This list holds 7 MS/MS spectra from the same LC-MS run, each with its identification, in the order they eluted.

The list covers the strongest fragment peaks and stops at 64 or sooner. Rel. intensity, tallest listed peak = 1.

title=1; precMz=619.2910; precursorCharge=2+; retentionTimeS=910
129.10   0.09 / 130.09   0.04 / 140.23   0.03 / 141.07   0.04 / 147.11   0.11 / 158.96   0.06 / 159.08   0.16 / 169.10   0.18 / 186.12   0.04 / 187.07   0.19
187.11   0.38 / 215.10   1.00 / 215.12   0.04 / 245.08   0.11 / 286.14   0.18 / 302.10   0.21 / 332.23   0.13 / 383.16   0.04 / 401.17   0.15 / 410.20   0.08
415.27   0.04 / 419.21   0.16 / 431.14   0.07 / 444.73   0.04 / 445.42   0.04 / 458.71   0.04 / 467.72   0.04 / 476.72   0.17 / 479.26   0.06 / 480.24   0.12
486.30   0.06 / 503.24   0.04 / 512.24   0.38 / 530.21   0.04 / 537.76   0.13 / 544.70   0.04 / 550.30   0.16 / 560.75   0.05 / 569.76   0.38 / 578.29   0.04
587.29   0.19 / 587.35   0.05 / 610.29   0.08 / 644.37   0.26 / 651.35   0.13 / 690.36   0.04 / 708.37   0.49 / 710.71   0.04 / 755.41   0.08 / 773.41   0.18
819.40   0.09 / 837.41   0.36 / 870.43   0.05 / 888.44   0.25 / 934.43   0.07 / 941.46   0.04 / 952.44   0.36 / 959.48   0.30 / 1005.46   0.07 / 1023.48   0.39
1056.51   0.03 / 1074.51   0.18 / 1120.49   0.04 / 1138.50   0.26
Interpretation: VDADEGTAM(+15.99)GKK (99%)
Elemental formula: C49H84N14O21S
Calculated mass: 1236.5656 Da
Matched intensity: 93%
Protein match: Profilin-1 (EHI_176140, P49230)
Protein positions: 74-85
Order taken from the database: G10-K11
Matched peaks:
m/z 147.11: y1 +K
m/z 332.23: y3 +GK
m/z 479.26: y4 +M(+15.99)
m/z 550.30: y5 +A
m/z 651.35: y6 +T
m/z 708.37: y7 +G
m/z 837.41: y8 +E
m/z 419.21: y8^2+
m/z 952.44: y9 +D
m/z 476.72: y9^2+
m/z 1023.48: y10 +A
m/z 512.24: y10^2+
m/z 1138.50: y11 +D
m/z 569.76: y11^2+
m/z 215.10: b2 +VD
m/z 286.14: b3 +A
m/z 401.17: b4 +D
m/z 530.21: b5 +E
m/z 129.10: y1-H2O
m/z 130.09: y1-NH3
m/z 415.27: y4-CH4SO
m/z 486.30: y5-CH4SO
m/z 587.35: y6-CH4SO
m/z 644.37: y7-CH4SO
m/z 690.36: y7-H2O
m/z 773.41: y8-CH4SO
m/z 819.40: y8-H2O
m/z 410.20: y8-H2O^2+
m/z 888.44: y9-CH4SO
m/z 934.43: y9-H2O
m/z 444.73: y9-CH4SO^2+
m/z 467.72: y9-H2O^2+
m/z 959.48: y10-CH4SO
m/z 1005.46: y10-H2O
m/z 480.24: y10-CH4SO^2+
m/z 503.24: y10-H2O^2+
m/z 1074.51: y11-CH4SO
m/z 1120.49: y11-H2O
m/z 537.76: y11-CH4SO^2+
m/z 560.75: y11-H2O^2+
m/z 383.16: b4-H2O
m/z 187.11: a2
m/z 587.29: p-CH4SO^2+
m/z 610.29: p-H2O^2+
m/z 141.07: int. GT-H2O
m/z 159.08: int. GT
m/z 186.12: int. GK
m/z 187.07: int. DA
m/z 245.08: int. DE
m/z 302.10: int. DAD
m/z 431.14: int. DADE

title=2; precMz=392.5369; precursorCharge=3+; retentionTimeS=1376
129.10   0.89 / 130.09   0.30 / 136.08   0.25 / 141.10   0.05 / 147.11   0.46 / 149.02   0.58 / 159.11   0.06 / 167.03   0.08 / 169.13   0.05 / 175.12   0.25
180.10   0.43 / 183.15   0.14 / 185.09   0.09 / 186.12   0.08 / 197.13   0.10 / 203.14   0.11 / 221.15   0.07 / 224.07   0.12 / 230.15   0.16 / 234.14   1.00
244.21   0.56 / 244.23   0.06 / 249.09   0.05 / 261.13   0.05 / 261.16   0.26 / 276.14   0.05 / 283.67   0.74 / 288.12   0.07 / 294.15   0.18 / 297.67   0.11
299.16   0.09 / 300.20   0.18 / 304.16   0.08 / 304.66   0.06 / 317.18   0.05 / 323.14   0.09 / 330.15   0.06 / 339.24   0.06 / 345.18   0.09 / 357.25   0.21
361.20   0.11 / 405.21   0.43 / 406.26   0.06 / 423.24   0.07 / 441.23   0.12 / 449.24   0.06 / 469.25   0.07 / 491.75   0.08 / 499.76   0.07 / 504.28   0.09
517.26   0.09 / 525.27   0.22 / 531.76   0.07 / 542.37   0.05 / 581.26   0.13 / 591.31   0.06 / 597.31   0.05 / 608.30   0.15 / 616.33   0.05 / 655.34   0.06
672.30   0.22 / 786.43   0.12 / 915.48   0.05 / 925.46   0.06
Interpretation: IM(+15.99)EDEGKPIK (90%)
Elemental formula: C50H86N12O18S
Calculated mass: 1174.5904 Da
Matched intensity: 23%
Protein match: Uncharacterized protein (EHI_083620, C4M946)
Protein positions: 799-808
Order taken from the database: D4-E5, G6-K7, P8-I9
Matched peaks:
m/z 147.11: y1 +K
m/z 357.25: y3 +PI
m/z 542.37: y5 +GK
m/z 786.43: y7 +DE
m/z 915.48: y8 +E
m/z 531.76: y9^2+ +M(+15.99)
m/z 261.13: b2 +IM(+15.99)
m/z 129.10: y1-H2O
m/z 130.09: y1-NH3
m/z 339.24: y3-H2O
m/z 449.24: y8-H2O^2+
m/z 499.76: y9-CH4SO^2+
m/z 197.13: b2-CH4SO

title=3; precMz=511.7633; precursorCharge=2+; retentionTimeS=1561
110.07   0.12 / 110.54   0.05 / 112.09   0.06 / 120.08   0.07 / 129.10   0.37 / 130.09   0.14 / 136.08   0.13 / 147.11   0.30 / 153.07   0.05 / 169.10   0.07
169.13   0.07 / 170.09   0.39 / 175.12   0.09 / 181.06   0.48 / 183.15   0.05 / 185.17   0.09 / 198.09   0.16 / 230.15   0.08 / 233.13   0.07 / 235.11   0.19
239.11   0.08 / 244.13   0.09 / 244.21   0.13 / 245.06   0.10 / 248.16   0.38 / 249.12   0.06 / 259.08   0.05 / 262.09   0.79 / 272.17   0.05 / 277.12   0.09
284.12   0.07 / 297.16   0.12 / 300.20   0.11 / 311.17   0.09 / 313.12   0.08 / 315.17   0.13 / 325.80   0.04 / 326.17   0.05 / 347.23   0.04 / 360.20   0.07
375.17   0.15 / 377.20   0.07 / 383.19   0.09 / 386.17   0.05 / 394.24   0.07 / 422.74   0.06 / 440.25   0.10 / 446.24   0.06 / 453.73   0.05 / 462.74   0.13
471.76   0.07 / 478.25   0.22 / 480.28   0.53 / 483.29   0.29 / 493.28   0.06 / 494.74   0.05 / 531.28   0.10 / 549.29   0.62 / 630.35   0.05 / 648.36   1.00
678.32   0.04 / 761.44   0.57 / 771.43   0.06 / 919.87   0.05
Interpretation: NM(+15.99)IVATETK (99%)
Elemental formula: C42H75N11O16S
Calculated mass: 1021.5114 Da
Matched intensity: 52%
Protein match: RhoGAP domain containing protein (EHI_182930, C4LV70)
Protein positions: 894-902
Order taken from the database: N1-M2
Matched peaks:
m/z 147.11: y1 +K
m/z 248.16: y2 +T
m/z 377.20: y3 +E
m/z 478.25: y4 +T
m/z 549.29: y5 +A
m/z 648.36: y6 +V
m/z 761.44: y7 +I
m/z 262.09: b2 +NM(+15.99)
m/z 375.17: b3 +I
m/z 129.10: y1-H2O
m/z 130.09: y1-NH3
m/z 230.15: y2-H2O
m/z 531.28: y5-H2O
m/z 630.35: y6-H2O
m/z 198.09: b2-CH4SO
m/z 245.06: b2-NH3
m/z 311.17: b3-CH4SO
m/z 360.20: int. M(+15.99)IV

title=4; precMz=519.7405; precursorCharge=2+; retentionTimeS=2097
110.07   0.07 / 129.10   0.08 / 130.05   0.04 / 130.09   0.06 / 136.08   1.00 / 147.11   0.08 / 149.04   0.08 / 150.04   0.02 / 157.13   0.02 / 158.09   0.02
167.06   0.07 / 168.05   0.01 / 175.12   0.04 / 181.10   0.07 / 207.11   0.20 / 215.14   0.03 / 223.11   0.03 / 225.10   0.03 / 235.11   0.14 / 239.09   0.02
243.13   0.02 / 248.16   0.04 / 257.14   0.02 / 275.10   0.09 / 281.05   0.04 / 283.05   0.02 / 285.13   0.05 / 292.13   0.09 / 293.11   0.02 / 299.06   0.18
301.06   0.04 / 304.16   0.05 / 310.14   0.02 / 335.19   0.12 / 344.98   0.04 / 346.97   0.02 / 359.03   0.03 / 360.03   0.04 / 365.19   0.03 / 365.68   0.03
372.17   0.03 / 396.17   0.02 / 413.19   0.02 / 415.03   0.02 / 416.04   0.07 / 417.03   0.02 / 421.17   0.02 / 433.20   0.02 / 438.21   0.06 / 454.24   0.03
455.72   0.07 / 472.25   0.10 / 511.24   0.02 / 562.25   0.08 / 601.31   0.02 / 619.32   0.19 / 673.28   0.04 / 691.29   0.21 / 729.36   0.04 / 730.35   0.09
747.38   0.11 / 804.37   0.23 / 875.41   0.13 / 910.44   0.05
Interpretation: YAIEEEER (99%)
Elemental formula: C44H67N11O18
Calculated mass: 1037.4666 Da
Matched intensity: 47%
Protein match: LIM zinc finger domain containing protein (EHI_001070, C4M1I7)
Protein positions: 335-342
Order taken from the database: none
Matched peaks:
m/z 175.12: y1 +R
m/z 304.16: y2 +E
m/z 433.20: y3 +E
m/z 562.25: y4 +E
m/z 691.29: y5 +E
m/z 804.37: y6 +I
m/z 875.41: y7 +A
m/z 438.21: y7^2+
m/z 235.11: b2 +YA
m/z 158.09: y1-NH3
m/z 673.28: y5-H2O
m/z 207.11: a2
m/z 215.14: int. IE-CO
m/z 243.13: int. IE
m/z 136.08: imm(Y)

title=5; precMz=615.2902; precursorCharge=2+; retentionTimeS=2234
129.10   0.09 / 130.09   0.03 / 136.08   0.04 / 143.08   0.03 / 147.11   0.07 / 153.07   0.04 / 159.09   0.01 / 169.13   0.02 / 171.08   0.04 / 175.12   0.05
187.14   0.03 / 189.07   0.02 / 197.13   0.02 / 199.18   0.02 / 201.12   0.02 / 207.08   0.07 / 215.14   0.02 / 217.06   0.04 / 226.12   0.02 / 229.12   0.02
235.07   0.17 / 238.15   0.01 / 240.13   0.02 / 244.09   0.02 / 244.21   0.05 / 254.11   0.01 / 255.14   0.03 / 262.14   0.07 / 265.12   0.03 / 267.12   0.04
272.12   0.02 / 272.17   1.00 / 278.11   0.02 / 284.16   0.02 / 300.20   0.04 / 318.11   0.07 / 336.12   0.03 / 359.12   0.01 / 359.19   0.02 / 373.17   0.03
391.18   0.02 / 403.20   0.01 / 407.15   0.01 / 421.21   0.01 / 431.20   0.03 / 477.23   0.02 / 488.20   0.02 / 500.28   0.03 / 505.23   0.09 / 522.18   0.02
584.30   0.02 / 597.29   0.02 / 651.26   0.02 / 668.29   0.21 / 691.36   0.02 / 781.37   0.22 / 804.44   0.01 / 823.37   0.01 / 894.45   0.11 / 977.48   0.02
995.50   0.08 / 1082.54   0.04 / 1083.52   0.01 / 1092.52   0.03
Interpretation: M(+15.99)STIIYNEDK (99%)
Elemental formula: C52H84N12O20S
Calculated mass: 1228.5646 Da
Matched intensity: 50%
Protein match: Calcium-transporting ATPase (EHI_030830, C4M1F1)
Protein positions: 521-530
Order taken from the database: none
Matched peaks:
m/z 147.11: y1 +K
m/z 262.14: y2 +D
m/z 391.18: y3 +E
m/z 505.23: y4 +N
m/z 668.29: y5 +Y
m/z 781.37: y6 +I
m/z 894.45: y7 +I
m/z 995.50: y8 +T
m/z 1082.54: y9 +S
m/z 235.07: b2 +M(+15.99)S
m/z 336.12: b3 +T
m/z 129.10: y1-H2O
m/z 130.09: y1-NH3
m/z 373.17: y3-H2O
m/z 488.20: y4-NH3
m/z 651.26: y5-NH3
m/z 171.08: b2-CH4SO
m/z 217.06: b2-H2O
m/z 272.12: b3-CH4SO
m/z 318.11: b3-H2O
m/z 431.20: b4-H2O
m/z 207.08: a2
m/z 187.14: int. TI-CO
m/z 197.13: int. TI-H2O
m/z 215.14: int. TI
m/z 244.09: int. NE
m/z 278.11: int. YN
m/z 359.12: int. NED
m/z 407.15: int. YNE
m/z 522.18: int. YNED
m/z 136.08: imm(Y)

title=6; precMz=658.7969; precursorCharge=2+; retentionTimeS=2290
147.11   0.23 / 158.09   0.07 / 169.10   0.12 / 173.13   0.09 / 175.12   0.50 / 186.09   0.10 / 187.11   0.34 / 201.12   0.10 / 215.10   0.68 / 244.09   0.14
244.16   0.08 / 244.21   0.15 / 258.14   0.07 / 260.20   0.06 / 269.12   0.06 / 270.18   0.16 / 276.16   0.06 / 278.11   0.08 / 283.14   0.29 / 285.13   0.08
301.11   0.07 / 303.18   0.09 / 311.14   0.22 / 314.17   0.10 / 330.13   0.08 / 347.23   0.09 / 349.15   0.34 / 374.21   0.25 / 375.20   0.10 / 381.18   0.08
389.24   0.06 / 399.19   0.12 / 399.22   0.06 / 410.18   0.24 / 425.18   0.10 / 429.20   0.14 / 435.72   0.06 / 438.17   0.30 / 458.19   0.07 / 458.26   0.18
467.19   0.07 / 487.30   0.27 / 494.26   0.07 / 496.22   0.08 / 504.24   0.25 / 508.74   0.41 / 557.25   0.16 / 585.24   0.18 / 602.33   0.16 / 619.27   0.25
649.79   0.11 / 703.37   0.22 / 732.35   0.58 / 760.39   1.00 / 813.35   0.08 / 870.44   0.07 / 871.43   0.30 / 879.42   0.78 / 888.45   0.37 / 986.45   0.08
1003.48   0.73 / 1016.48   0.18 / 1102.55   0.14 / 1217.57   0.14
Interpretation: GGGEHFIDEAER (99%)
Elemental formula: C55H81N17O21
Calculated mass: 1315.5793 Da
Matched intensity: 35%
Order taken from the database: G1-E4, A10-E11
Matched peaks:
m/z 175.12: y1 +R
m/z 375.20: y3 +AE
m/z 504.24: y4 +E
m/z 619.27: y5 +D
m/z 732.35: y6 +I
m/z 879.42: y7 +F
m/z 1016.48: y8 +H
m/z 508.74: y8^2+
m/z 301.11: b4
m/z 438.17: b5 +H
m/z 585.24: b6 +F
m/z 813.35: b8 +ID
m/z 158.09: y1-NH3
m/z 410.18: a5
m/z 557.25: a6
m/z 649.79: p-H2O^2+
m/z 244.09: int. GGE
m/z 330.13: int. EAE
Probable second peptide in the scan: VDVDQGTDIAQR, charge 2, m/z 658.83; its peaks: b2 215.10, y2 303.18, b3 314.17, y3 374.21, b4 429.20, y4 487.30, y5 602.33, y6 703.37, y7 760.39, y8 888.45, y9 1003.48, y10 1102.55, y11 1217.57

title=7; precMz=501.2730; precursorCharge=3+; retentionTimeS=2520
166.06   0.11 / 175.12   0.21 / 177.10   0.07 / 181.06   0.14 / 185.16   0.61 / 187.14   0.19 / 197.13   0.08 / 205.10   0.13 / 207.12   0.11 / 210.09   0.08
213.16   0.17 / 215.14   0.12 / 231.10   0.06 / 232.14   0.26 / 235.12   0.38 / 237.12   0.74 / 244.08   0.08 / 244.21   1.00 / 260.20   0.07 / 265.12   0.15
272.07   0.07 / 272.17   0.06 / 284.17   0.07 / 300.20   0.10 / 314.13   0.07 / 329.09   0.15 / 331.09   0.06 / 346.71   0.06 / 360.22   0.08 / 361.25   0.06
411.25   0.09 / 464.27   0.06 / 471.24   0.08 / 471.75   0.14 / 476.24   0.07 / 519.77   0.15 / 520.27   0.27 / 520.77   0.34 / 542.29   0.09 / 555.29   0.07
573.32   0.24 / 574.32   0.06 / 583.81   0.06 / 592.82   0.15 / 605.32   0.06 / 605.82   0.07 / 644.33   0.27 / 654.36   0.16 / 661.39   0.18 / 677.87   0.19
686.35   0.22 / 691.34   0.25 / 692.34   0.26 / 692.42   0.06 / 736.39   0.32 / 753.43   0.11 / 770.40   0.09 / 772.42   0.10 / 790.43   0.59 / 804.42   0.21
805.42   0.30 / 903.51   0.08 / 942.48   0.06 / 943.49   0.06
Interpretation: FGITSDKVVEAAHK (90%)
Elemental formula: C67H108N18O21
Calculated mass: 1500.7936 Da
Matched intensity: 10%
Order taken from the database: S5-K7, E10-A12, H13-K14
Matched peaks:
m/z 284.17: y2 +HK
m/z 555.29: y5 +EAA
m/z 654.36: y6 +V
m/z 753.43: y7 +V
m/z 542.29: y10^2+ +SDK
m/z 592.82: y11^2+ +T
m/z 677.87: y13^2+ +GI
m/z 205.10: b2 +FG
m/z 583.81: y11-H2O^2+
m/z 177.10: a2

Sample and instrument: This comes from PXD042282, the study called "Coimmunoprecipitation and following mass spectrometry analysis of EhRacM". The sample comes from Entamoeba histolytica HM-1:IMSS. Sample details: strain: HM-1:IMSS; material: trophozoites; genotype: HA-EhRacM overexpression; treatment: DSP crosslinking; medium: BIS medium; extract: anti-HA co-immunoprecipitation eluate. The proteins underwent trypsin digestion. The instrument used was Orbitrap Fusion Lumos.